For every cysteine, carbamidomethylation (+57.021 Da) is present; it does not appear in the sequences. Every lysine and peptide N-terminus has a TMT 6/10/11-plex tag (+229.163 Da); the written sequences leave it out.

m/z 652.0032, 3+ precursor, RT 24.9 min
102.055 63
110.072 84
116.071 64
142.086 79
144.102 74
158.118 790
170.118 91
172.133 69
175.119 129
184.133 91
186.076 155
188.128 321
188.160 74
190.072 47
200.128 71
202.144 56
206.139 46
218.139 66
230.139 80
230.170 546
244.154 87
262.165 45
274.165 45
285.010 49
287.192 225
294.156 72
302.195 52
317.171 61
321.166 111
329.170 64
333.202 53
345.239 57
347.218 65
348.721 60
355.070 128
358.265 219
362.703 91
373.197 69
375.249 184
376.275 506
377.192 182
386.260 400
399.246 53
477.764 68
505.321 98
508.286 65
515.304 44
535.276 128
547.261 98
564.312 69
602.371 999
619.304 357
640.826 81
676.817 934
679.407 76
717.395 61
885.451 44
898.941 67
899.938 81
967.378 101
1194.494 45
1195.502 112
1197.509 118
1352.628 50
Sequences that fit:
* GVPGREEDAD[-18.0106]DPEK (0.85)
Molecular formula: C77[13C]8H134N20[15N]2O30
Calculated monoisotopic mass: 1952.9845 Da
Bond coverage: 9 of 13
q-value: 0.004
Species: Mus musculus
Observed mass: 1952.988 Da
What each peak is: 376.275 (y1 +K), 505.321 (y2 +E), 602.371 (y3 +P), 717.395 (y4 +D), 885.451 (y6 +AD[-18.0106]), 287.192 (b1 +G), 386.260 (b2 +V), 348.721 (b5(2+) +PGR), 477.764 (b7(2+) +EE), 535.276 (b8(2+) +D), 619.304 (b10(2+) +AD[-18.0106]), 1352.628 (b11 +D), 676.817 (b11(2+)), 244.154 (y2-18(2+)), 679.407 (b5-17), 358.265 (a2), 102.055 (imm(E)), 230.170 (whole tag)

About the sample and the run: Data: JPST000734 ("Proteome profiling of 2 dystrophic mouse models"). Sample from Mus musculus. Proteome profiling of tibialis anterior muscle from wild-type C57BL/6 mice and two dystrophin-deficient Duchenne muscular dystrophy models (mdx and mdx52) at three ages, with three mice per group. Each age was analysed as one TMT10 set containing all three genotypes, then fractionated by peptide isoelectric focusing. Sample details: strain: C57BL/6 background; material: tibialis anterior muscle; health: mixed: healthy and Duchenne muscular dystrophy models; time: 16 weeks of age; multiplexed genotypes: wild type, mdx, mdx52 (3 mice each); fraction: IEF fraction 22. Protease for the digest: trypsin. Instrument and fragmentation method: Q Exactive, HCD.